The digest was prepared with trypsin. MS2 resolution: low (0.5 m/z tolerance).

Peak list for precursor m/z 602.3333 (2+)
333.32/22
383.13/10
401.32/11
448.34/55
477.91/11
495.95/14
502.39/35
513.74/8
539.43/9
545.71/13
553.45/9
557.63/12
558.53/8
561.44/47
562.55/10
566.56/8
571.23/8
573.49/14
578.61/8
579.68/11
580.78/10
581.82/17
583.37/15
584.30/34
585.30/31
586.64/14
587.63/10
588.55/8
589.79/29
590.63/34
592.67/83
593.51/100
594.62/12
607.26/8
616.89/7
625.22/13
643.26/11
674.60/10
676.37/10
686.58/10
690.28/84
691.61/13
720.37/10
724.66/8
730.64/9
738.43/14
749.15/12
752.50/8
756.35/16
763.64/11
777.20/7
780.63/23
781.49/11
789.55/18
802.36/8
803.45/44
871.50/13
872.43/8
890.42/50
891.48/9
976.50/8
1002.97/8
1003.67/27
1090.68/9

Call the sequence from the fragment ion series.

The 2+ precursor at m/z 602.3333 corresponds to a neutral mass of 1202.652 Da.

y ladder from the C-terminus, baseline water + proton = 19.018:
y(n) 333.32: +314.30 = perhaps K/Q + W (order unknown)
y(n) 448.34: +115.02 = D
y(n) 561.44: +113.10 = L/I
y(n) 690.28: +128.84 = E
y(n) 803.45: +113.17 = L/I
y(n) 890.42: +86.97 = S
y(n) 1003.67: +113.25 = L/I
y(n) 1090.68: +87.01 = S
Between the last y ion and the whole peptide (MH+): 112.98 = L/I

Beginning at a proton (1.007), read the b ions from the N-terminus:
b(n) 401.32: +400.31 = unidentified residues
b(n) 643.26: +241.94 = perhaps E + L/I, or K/Q + N (order unknown)
b(n) 756.35: +113.09 = L/I
b(n) 871.50: +115.15 = D
Gap from the last b ion to MH+ - H2O: 314.15 = perhaps K/Q + W (order unknown)

Reading, N- to C-terminus: LSLSLELD<314.30> (unresolved stretches are given as masses). Any L could be I.

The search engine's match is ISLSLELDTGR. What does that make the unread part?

Gap 314.30 -> TGR (314.170)
The peptide's calculated mass is 1202.651 Da.

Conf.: 99%
Assignments:
parent-H2O++: 593.51
y6: 690.28
y4: 448.34
y8: 890.42
y5: 561.44
y7: 803.45
y9++: 502.39
y9: 1003.67
y3: 333.32
b7: 756.35
b7-H2O: 738.43
b8: 871.50
b4: 401.32
b6: 643.26
b4-H2O: 383.13
y5 iso1: 562.55
y10: 1090.68
y8 iso1: 891.48